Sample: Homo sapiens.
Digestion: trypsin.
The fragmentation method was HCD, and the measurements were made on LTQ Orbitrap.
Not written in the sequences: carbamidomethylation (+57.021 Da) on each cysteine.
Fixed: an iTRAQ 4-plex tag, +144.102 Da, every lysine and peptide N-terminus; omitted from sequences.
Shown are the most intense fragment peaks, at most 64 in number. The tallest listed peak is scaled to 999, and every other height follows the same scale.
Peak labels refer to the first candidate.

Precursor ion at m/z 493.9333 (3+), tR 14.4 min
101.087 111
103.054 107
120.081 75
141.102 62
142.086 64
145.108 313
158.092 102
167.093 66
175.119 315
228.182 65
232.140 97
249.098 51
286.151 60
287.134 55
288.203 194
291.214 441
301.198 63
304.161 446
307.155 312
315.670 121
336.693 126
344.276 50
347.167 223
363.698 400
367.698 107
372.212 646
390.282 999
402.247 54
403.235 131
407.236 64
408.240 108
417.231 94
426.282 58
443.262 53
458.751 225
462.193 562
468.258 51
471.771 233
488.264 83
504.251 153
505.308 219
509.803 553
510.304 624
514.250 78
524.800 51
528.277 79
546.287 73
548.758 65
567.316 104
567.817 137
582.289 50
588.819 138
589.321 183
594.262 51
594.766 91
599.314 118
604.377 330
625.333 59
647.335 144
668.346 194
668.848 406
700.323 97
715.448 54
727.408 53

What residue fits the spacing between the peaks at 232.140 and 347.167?
Taking the difference yields 115.027, in agreement with aspartate (D), residue mass 115.027.

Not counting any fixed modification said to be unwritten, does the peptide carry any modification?
No modification to report.

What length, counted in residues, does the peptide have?
It has 10 residues.

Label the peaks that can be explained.
y(1) +R at 175.119 | y(2) +E at 304.161 | y(4) +LE at 546.287 | y(5) +T at 647.335 | y(7)++ +KV at 509.803 | y(8)++ +D at 567.316 | b(1) +S at 232.140 | b(2) +D at 347.167 | b(3) +D at 462.193 | b(4)++ +K at 367.698 | b(5)++ +V at 417.231 | b(8)++ +TLE at 588.819 | y(1)-NH3 at 158.092 | y(2)-H2O at 286.151 | y(2)-NH3 at 287.134 | y(4)-H2O at 528.277 | b(6)-H2O++ at 458.751 | whole tag at 145.108 | y(7)++ 13C at 510.304 | y(8)++ 13C at 567.817 | b(8)++ 13C at 589.321

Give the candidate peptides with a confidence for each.
SDDKVTLEER 99%